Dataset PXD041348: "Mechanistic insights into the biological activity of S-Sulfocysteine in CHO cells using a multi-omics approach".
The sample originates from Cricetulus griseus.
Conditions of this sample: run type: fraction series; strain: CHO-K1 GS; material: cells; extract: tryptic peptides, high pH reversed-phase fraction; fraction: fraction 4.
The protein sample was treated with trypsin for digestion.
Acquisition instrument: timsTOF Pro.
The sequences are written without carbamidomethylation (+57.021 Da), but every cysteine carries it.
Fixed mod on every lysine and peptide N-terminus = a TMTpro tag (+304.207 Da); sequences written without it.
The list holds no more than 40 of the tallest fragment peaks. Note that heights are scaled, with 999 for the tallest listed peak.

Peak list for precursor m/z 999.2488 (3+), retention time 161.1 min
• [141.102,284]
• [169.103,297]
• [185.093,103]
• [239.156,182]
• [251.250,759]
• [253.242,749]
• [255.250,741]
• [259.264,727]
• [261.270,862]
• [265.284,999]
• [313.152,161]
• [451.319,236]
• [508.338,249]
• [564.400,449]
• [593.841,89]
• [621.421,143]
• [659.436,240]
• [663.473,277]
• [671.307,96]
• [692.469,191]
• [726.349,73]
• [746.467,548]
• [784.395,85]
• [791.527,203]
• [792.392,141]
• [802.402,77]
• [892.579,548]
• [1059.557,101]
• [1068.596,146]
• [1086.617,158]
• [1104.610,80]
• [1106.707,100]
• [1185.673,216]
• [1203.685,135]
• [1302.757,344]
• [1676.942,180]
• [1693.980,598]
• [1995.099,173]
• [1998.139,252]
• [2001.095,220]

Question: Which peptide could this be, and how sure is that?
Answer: QLLSPSSSVVPAFNTGTITQVIK
Confidence: high, 99%

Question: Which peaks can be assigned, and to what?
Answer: [(451.319, "y1"), (564.400, "y2"), (663.473, "y3"), (791.527, "y4"), (892.579, "y5"), (1106.707, "y7"), (1693.980, "y13"), (659.436, "b3"), (746.467, "b4"), (1104.610, "b8"), (1203.685, "b9"), (1302.757, "b10"), (1676.942, "y13-NH3"), (1068.596, "y18-NH3 2+"), (1086.617, "b8-H2O"), (1185.673, "b9-H2O")]

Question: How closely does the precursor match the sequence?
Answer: That is an error of -0.2 ppm, since the calculated m/z is 999.2490.

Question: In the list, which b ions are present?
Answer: b3, b4, b8, b9 and b10.

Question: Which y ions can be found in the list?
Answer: y1, y2, y3, y4, y5, y7 and y13.

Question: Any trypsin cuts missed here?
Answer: Missed sites: 0.